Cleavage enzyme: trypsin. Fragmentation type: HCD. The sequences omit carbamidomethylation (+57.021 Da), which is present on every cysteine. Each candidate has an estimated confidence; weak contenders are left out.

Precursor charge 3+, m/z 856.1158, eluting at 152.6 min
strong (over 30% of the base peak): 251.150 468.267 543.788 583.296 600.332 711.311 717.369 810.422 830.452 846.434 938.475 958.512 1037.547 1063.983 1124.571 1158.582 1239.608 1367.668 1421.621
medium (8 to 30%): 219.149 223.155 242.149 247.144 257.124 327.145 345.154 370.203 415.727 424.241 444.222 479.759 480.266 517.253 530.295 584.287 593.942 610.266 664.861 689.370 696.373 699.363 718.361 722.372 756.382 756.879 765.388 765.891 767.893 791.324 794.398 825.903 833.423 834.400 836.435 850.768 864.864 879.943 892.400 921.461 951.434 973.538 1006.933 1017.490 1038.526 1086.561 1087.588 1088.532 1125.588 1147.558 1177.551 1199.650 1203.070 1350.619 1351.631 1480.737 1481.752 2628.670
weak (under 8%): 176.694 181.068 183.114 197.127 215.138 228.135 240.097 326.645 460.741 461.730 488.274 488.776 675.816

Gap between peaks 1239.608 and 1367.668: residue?
A difference of 128.060 is observed; it matches glutamine (Q), residue mass 128.059.

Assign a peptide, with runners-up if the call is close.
{"HLHESLLQQLQDSVQNLDGHVR": "90%"}

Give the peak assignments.
223.155 = a2; 228.135 = internal VQ; 242.149 = internal LQ; 251.150 = b2; 257.124 = internal QQ; 370.203 = b3-H2O; 415.727 = b7^2+; 460.741 = y8-H2O^2+; 468.267 = y4; 479.759 = b8^2+; 517.253 = b4; 543.788 = b9^2+; 583.296 = y5; 600.332 = b10^2+; 675.816 = y12-NH3^2+; 689.370 = a6; 696.373 = y6; 699.363 = b6-H2O; 717.369 = b6; 756.382 = b13-H2O^2+; 756.879 = b13-NH3^2+; 765.388 = b13^2+; 765.891 = b13^2+ iso1; 810.422 = y7; 830.452 = b7; 921.461 = y8-NH3; 938.475 = y8; 958.512 = b8; 1037.547 = y9; 1086.561 = b9; 1124.571 = y10; 1158.582 = y20^2+; 1199.650 = b10; 1239.608 = y11; 1350.619 = y12-NH3; 1367.668 = y12; 1480.737 = y13
Another precursor seems to contribute: ASWVLNVAFCPDDTHFVSSSSDK [z=3] - 345.154 = b3; 444.222 = b4; 610.266 = y6; 1421.621 = y13